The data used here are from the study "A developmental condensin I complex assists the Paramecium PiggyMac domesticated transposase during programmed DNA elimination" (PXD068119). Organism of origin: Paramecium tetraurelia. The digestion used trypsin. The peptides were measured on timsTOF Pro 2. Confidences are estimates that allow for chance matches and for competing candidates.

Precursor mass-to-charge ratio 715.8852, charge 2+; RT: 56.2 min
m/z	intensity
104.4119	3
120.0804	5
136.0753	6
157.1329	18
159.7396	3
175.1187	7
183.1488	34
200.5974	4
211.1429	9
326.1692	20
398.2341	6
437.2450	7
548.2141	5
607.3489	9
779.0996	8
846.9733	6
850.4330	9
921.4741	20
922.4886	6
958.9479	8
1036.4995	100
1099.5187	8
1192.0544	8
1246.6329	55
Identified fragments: y1 +R at 175.1187, y3 +YV at 437.2450, y5 +GI at 607.3489, y7 +NE at 850.4330, y8 +A at 921.4741, y9 +D at 1036.4995, y11 +PL at 1246.6329, a2 at 157.1329, internal IP-28 at 183.1488, internal IP at 211.1429, internal PLD at 326.1692, imm. Y at 136.0753
Shortlist:
1. AIPLDANEGIYVR 99%
PTMs: none
Monoisotopic mass: 1429.7565 Da
Error: -0.5 ppm
Share of listed intensity explained: 81%
Backbone bonds with an ion: 7 of 12
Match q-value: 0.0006
Neutral mass: 1429.756 Da